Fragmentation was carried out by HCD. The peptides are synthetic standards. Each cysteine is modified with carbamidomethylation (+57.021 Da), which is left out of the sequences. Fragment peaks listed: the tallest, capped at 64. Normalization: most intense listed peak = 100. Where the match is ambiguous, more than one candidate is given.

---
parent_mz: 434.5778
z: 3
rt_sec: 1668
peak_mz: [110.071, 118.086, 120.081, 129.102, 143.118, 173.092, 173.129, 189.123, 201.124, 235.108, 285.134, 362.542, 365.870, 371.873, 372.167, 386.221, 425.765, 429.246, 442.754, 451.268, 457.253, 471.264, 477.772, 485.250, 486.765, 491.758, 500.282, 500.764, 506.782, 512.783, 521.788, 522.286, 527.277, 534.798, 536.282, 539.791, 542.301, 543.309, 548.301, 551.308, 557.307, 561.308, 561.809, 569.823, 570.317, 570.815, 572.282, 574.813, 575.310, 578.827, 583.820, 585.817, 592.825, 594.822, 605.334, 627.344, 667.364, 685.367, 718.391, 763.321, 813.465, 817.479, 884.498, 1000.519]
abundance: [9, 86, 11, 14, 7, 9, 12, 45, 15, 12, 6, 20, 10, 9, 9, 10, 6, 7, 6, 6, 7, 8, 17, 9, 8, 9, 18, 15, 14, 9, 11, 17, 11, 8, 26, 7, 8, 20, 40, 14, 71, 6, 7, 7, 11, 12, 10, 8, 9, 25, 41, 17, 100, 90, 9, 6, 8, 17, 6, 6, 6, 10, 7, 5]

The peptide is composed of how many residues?
It has 12 residues.

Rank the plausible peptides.
1. ISFHSIKQTAAV (99%)

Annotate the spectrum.
110.071 (imm H), 118.086 (y1), 120.081 (imm F), 173.092 (TA internal), 173.129 (a2), 189.123 (y2), 201.124 (b2), 235.108 (SF internal), 285.134 (FH internal), 372.167 (SFH internal), 429.246 (KQTA internal), 457.253 (a4), 471.264 (b8²⁺), 477.772 (y9²⁺), 485.250 (b4), 512.783 (b9-H2O²⁺), 521.788 (b9²⁺), 542.301 (y10-H2O²⁺), 548.301 (b10-H2O²⁺), 551.308 (y10²⁺), 557.307 (b10²⁺), 572.282 (b5), 583.820 (b11-H2O²⁺), 585.817 (y11-H2O²⁺), 592.825 (b11²⁺), 594.822 (y11²⁺), 685.367 (b6), 813.465 (b7), 817.479 (y8)

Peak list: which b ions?
b2, b4, b5, b6, b7, b8, b9, b10 and b11.